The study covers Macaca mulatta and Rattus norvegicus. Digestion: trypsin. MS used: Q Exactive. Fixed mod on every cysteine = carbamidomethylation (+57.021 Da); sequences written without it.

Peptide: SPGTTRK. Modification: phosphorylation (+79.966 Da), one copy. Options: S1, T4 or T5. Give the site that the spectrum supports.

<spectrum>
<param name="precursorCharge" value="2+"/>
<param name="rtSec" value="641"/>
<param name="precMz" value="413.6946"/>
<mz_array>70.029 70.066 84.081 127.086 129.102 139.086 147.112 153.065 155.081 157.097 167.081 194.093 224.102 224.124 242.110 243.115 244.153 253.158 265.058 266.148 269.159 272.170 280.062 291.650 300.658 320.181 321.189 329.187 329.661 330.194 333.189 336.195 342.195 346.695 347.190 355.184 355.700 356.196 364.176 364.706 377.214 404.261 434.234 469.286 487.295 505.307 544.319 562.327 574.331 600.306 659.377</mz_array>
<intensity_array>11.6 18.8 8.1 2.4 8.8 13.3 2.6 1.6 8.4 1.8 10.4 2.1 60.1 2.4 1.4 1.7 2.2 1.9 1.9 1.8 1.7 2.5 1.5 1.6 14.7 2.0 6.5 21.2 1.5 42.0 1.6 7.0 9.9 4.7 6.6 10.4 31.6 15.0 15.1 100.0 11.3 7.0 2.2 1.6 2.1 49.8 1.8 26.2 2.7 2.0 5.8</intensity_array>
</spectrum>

S[Phospho]PGTTRK, with S1 as the site. The ion evidence from y6++ at 330.194, y4 at 505.307 and y5 at 562.327 matches a modified S1 and not a modification on T4. Ion evidence (y6++ at 330.194, y4 at 505.307 and y5 at 562.327) fits S1, not T5.

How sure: 99%
Assigned peaks: 70.066 immonium P; 84.081 immonium K-NH3; 127.086 internal-PG-CO; 129.102 y1-H2O; 147.112 y1; 155.081 internal-PG; 167.081 b2-H3PO4; 224.102 b3-H3PO4; 244.153 y4-H2O++; 253.158 y4++; 265.058 b2; 291.650 b6-H3PO4++; 321.189 y6-H2O++; 330.194 y6++; 364.706 prec-H3PO4++; 404.261 y3; 487.295 y4-H2O; 505.307 y4; 544.319 y5-H2O; 562.327 y5; 659.377 y6